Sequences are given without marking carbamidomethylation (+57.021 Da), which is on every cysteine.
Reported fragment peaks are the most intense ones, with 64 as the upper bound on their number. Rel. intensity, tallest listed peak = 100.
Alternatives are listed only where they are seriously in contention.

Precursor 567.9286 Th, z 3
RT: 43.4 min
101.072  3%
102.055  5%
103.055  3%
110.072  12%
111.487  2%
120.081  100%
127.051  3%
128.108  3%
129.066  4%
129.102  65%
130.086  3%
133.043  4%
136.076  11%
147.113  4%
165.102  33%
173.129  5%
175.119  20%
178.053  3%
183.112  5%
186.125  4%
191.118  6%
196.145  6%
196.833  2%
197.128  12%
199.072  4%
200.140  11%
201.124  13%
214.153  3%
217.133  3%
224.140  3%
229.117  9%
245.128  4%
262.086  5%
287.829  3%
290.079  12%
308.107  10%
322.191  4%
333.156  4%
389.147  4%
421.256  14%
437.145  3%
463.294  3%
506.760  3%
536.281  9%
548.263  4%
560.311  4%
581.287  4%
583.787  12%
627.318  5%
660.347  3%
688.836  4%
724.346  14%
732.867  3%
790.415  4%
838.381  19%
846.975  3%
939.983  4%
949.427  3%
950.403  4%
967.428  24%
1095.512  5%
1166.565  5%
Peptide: FCEVAKENGMDVFR 99%
Formula: C73H112N20O23S2; Intensity explained: 56%; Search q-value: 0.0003; From protein: Pyruvate carboxylase, mitochondrial (PC, P11498); Measured neutral mass: 1700.764 Da
Identified fragments: 102.055 (imm E), 120.081 (imm F), 133.043 (imm C(cam)), 175.119 (y1), 200.140 (int(AK)), 201.124 (int(EV-CO)), 229.117 (int(EV)), 262.086 (int(CE-CO)), 290.079 (int(CE)), 308.107 (b2), 322.191 (y2), 389.147 (int(CEV)), 421.256 (y3), 437.145 (b3), 536.281 (y4), 548.263 (y9++), 583.787 (y10++), 688.836 (y12-H2O++), 724.346 (y6), 838.381 (y7), 949.427 (y8-H2O), 950.403 (y8-NH3), 967.428 (y8), 1095.512 (y9), 1166.565 (y10)

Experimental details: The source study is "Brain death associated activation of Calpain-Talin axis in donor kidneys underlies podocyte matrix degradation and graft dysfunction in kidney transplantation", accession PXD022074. The sample is from Homo sapiens. Conditions of this sample: run type: fraction series; material: kidney cortex biopsy, pooled; fraction: gel slice 06. Digestion of the proteins employed trypsin. Instrument of acquisition: Q Exactive HF.